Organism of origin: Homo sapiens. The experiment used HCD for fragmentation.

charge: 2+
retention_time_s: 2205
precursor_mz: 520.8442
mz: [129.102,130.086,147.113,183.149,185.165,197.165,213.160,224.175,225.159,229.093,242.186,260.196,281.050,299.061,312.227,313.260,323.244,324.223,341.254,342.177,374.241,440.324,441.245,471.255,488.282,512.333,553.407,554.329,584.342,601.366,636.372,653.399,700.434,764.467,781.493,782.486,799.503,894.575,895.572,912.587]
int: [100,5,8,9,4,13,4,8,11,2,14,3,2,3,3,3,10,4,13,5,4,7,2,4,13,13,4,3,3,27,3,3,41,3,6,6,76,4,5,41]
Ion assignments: 147.11: y1; 260.20: y2; 374.24: y3; 488.28: y4; 601.37: y5; 700.43: y6; 799.50: y7; 912.59: y8; 242.19: b2; 341.25: b3; 440.32: b4; 553.41: b5; 781.49: b7; 894.58: b8; 129.10: y1-H2O; 130.09: y1-NH3; 471.26: y4-NH3; 584.34: y5-NH3; 224.18: b2-H2O; 225.16: b2-NH3; 323.24: b3-H2O; 764.47: b7-NH3; 313.26: a3; 512.33: precursor-NH3^2+; 185.17: internal LV-CO; 213.16: internal LV; 229.09: internal NN; 312.23: internal LVV; 342.18: internal LNN; 441.25: internal VLNN
Assignment: KLVVLNNLK (confidence 99%)
Monoisotopic mass: 1039.6754 Da; Precursor mass error: -1.5 ppm; Explained intensity: 90%; Backbone bonds with an ion: 8 of 8; Source protein: Volume-regulated anion channel subunit LRRC8B (LRRC8B, Q6P9F7); Residues: 574-582; Organism: Homo sapiens; Residues the ladder does not order: none